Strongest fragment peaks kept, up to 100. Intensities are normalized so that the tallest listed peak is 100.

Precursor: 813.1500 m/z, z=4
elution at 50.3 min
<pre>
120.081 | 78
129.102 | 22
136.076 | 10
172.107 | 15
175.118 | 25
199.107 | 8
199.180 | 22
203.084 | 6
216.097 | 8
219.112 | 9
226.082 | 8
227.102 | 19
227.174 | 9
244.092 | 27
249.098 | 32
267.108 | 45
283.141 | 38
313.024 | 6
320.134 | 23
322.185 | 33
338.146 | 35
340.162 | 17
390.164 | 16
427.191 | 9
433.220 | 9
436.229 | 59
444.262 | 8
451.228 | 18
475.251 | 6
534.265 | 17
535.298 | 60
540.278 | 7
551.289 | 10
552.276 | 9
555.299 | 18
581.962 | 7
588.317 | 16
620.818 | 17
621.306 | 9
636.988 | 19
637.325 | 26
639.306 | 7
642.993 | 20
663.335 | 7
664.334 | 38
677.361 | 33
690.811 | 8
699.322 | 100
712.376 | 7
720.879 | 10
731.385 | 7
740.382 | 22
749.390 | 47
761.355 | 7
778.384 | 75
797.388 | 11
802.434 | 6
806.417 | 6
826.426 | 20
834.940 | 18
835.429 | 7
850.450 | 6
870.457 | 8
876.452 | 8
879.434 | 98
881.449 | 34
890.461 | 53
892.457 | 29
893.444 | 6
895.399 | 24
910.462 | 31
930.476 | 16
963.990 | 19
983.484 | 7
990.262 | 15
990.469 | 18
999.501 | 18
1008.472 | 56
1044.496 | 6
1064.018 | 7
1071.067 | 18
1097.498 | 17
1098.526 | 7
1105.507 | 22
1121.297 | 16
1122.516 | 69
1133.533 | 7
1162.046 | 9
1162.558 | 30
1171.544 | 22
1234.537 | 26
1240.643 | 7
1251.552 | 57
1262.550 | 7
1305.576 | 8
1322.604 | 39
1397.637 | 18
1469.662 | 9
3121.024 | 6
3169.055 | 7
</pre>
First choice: EHALTSGTIKAMLSGPGQFAENETNEVNFR at M+1 - 90%
Chemical formula: C139H218N40O48S; Monoisotopic mass: 3247.5568 Da; Intensity explained: 70%; Cleavages seen: 25 of 29; Organism: Homo sapiens; Stretches of unproven order: E1-H2, G7-T8, K10-A11, P16-G17
Ion assignments: 120.08 is imm(F), 175.12 is y1+, 203.08 is internal-AM, 216.10 is internal-TN, 219.11 is internal-FA, 226.08 is internal-EN-H2O, 244.09 is internal-EN, 249.10 is b2-H2O+, 267.11 is b2+, 283.14 is internal-PGQ, 320.13 is b3-H2O+, 322.19 is y2+, 338.15 is b3+, 340.16 is internal-GPGQ, 433.22 is b4-H2O+, 436.23 is y3+, 444.26 is internal-IKAM, 451.23 is b4+, 534.27 is b5-H2O+, 535.30 is y4+, 551.29 is b17+++, 552.28 is b5+, 555.30 is b11++, 620.82 is b12++, 621.31 is b6-H2O+, 639.31 is b6+, 642.99 is b19+++, 664.33 is y5+, 677.36 is b13++, 720.88 is b14++, 740.38 is b15-H2O++, 749.39 is b15++, 761.36 is y6-NH3+, 778.38 is y6+, 797.39 is b8+, 826.43 is b17++, 879.43 is y7+, 881.45 is b18-H2O++, 890.46 is b18++, 892.46 is b9-H2O+, 910.46 is b9+, 963.99 is b19++, 990.47 is y8-H2O+, 999.50 is b20++, 1008.47 is y8+, 1064.02 is b21++, 1097.50 is y20-NH3++, 1122.52 is y9+, 1234.54 is y10-NH3+, 1240.64 is b12+, 1251.55 is y10+, 1305.58 is y11-NH3+, 1322.60 is y11+, 1469.66 is y12+

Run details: Source organism: Homo sapiens. Digestion protease: trypsin. Fragmentation method: HCD.